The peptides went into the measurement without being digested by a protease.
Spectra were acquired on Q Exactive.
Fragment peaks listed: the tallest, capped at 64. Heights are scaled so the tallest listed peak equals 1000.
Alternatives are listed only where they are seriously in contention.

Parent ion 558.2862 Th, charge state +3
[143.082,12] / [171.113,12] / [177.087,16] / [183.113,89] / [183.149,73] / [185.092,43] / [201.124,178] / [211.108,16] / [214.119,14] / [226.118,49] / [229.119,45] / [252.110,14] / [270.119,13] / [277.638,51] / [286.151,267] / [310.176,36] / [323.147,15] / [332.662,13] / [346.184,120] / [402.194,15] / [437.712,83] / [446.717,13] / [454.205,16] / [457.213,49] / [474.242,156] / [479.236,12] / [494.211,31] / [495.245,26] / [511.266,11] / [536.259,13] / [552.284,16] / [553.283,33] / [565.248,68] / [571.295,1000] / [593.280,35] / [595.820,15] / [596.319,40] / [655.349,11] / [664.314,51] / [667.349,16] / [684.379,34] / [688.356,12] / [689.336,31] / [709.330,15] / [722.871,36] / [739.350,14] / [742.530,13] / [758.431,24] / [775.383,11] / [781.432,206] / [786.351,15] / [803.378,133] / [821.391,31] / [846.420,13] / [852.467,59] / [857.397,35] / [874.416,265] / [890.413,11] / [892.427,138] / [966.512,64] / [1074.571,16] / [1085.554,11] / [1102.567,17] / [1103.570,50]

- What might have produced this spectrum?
  EVVNQHNAPIPQGGRG (probable)

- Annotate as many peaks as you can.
  346.184 y4
474.242 y5 +Q
571.295 y6 +P
286.151 y6 2+
684.379 y7 +I
781.432 y8 +P
852.467 y9 +A
966.512 y10 +N
1103.570 y11 +H
552.284 y11 2+
722.871 y14 2+ +VNQ
229.119 b2 +EV
821.391 b7
892.427 b8 +A
446.717 b8 2+
495.245 b9 2+ +P
1102.567 b10 +I
457.213 y5-NH3
277.638 y6-NH3 2+
667.349 y7-NH3
211.108 b2-H2O
310.176 b3-H2O
689.336 b6-H2O
803.378 b7-H2O
402.194 b7-H2O 2+
874.416 b8-H2O
437.712 b8-H2O 2+
201.124 a2
1074.571 a10
214.119 internal VN
226.118 internal PQ
252.110 internal HN
323.147 internal HNA
479.236 internal VNQH
494.211 internal NQHN